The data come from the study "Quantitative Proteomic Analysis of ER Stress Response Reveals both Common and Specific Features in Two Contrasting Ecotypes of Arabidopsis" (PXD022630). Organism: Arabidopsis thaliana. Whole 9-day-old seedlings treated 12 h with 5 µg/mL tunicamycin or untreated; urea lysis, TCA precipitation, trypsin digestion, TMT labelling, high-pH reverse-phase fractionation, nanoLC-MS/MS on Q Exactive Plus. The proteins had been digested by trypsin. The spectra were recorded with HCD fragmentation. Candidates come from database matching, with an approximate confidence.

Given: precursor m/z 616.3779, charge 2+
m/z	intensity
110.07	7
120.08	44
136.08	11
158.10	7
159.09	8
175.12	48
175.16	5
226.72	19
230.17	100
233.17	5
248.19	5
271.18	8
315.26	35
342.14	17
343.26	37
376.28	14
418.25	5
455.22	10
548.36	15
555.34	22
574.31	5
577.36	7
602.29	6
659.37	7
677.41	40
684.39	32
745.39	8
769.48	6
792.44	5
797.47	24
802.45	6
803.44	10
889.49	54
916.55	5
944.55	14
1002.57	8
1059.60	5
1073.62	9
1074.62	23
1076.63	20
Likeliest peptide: [TMT6plex]-LPDELFIR (confident, 99%)
Modified residues: a TMT 6/10/11-plex tag on the N-terminus
Formula: C55[13C]4H95N12[15N]O15
Matched intensity: 75%
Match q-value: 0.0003
Fragment ions: y1 (175.12), y4 (548.36), y5 (677.41), y6 (792.44), y7 (889.49), b1 (343.26), b3 (555.34), b4 (684.39), b5 (797.47), b6 (944.55), y1-NH3 (158.10), y2-NH3 (271.18), y3-NH3 (418.25), a1 (315.26), a5 (769.48), a6 (916.55), int. PDE (342.14), int. PDEL (455.22), int. PDELF (602.29), immonium F (120.08), cleaved tag (230.17)